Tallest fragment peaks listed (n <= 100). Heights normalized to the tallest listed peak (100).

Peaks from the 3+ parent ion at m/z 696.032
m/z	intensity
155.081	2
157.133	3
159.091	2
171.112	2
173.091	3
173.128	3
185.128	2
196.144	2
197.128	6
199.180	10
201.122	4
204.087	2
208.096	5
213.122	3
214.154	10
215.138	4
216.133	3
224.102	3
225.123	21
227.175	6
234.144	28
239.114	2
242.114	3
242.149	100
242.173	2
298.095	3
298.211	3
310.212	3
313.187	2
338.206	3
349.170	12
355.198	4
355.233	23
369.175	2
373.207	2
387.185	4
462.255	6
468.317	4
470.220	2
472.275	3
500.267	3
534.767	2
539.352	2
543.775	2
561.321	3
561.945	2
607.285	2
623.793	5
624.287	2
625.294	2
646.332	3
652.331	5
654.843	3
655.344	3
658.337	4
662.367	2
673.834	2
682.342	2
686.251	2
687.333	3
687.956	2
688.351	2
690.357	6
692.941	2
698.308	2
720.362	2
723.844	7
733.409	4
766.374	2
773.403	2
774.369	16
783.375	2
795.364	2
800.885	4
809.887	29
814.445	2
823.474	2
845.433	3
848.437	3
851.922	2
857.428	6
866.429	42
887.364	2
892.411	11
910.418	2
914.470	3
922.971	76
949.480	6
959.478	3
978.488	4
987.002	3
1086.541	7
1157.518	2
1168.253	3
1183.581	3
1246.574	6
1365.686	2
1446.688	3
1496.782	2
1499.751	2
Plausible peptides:
  IQIIATSLC(cam)HTDATVIDSK (near certain)
Calculated mass: 2085.0776 Da | Cleavages seen: 16 of 18 | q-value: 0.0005
Ions assigned: 155.08 -> AT-H2O internal; 157.13 -> IA-CO internal; 173.09 -> AT internal; 173.13 -> SL-CO internal; 185.13 -> IA internal; 199.18 -> II-CO internal; 201.12 -> SL internal; 214.15 -> a2; 216.13 -> y2-H2O; 225.12 -> b2-NH3; 227.18 -> II internal; 234.14 -> y2; 239.11 -> HT internal; 242.15 -> b2; 298.10 -> C(cam)H internal; 298.21 -> IIA internal; 338.21 -> b3-NH3; 349.17 -> y3; 355.23 -> b3; 373.21 -> IATS internal; 387.19 -> DATV internal; 462.26 -> y4; 468.32 -> b4; 534.77 -> y10-H2O 2+; 539.35 -> b5; 543.78 -> y10 2+; 561.32 -> y5; 623.79 -> y11 2+; 658.34 -> y18 3+; 662.37 -> y6; 690.36 -> precursor-NH3 3+; 723.84 -> y13 2+; 733.41 -> y7; 774.37 -> y14 2+; 800.89 -> y15-H2O 2+; 809.89 -> y15 2+; 848.44 -> y8; 857.43 -> y16-H2O 2+; 866.43 -> y16 2+; 922.97 -> y17 2+; 949.48 -> y9; 978.49 -> y18-NH3 2+; 987.00 -> y18 2+; 1086.54 -> y10; 1246.57 -> y11; 1446.69 -> y13

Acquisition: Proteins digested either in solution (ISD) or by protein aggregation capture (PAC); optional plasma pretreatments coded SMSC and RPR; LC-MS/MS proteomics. The peptides result from digestion with trypsin. The spectra were recorded with HCD fragmentation.